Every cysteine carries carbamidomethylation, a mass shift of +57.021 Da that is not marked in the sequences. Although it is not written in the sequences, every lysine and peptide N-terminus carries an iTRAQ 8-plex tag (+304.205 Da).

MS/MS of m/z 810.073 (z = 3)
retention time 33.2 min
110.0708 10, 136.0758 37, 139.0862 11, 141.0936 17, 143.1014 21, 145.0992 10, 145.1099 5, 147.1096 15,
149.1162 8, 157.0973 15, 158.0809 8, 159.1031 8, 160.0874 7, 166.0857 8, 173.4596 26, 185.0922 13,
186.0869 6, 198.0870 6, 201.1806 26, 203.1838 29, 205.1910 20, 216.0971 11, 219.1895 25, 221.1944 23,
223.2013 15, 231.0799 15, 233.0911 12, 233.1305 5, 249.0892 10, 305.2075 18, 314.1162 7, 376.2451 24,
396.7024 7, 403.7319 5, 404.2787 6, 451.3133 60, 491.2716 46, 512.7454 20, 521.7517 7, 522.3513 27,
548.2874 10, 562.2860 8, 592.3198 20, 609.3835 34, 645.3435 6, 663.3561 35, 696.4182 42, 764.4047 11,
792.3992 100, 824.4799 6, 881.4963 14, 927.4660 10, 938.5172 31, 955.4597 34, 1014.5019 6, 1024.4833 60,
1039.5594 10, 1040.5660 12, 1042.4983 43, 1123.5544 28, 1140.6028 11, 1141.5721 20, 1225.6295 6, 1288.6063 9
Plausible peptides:
1) ADTAEYSVM[Oxidation]TTGGQSSAK (prob. 99%)
Theoretical neutral mass: 2427.2049 Da
Neutral mass: 2427.197 Da
Annotated peaks: Y immonium (136.0758) | int GQ (186.0869) | int QS-H2O (198.0870) | int QS (216.0971) | int M[Oxidation]T-H2O (231.0799) | int M[Oxidation]T (249.0892) | b1 (376.2451) | y5-H2O++ (403.7319) | y1 (451.3133) | b2 (491.2716) | y2 (522.3513) | y9-NH3++ (562.2860) | b3 (592.3198) | y3 (609.3835) | b4-H2O (645.3435) | b4 (663.3561) | y4 (696.4182) | a5 (764.4047) | b5 (792.3992) | y5 (824.4799) | y6 (881.4963) | a6 (927.4660) | y7 (938.5172) | b6 (955.4597) | a7 (1014.5019) | b7-H2O (1024.4833) | y8 (1039.5594) | y8 M+1 (1040.5660) | b7 (1042.4983) | b8-H2O (1123.5544) | y9 (1140.6028) | b8 (1141.5721) | b9 (1288.6063)

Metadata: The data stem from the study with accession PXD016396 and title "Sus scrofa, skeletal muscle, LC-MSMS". The biological source of the sample is Sus scrofa domesticus. Sample conditions: run type: fraction series; strain: Duroc x Landrace x Large White crossbred; material: longissimus dorsi skeletal muscle; multiplexed diets: control (1.31% lysine), lysine deficiency (0.83% lysine), lysine rescue, pooled reference; fraction: 8. The protein sample was treated with trypsin for digestion. Instrument: Orbitrap Fusion; fragmentation: HCD.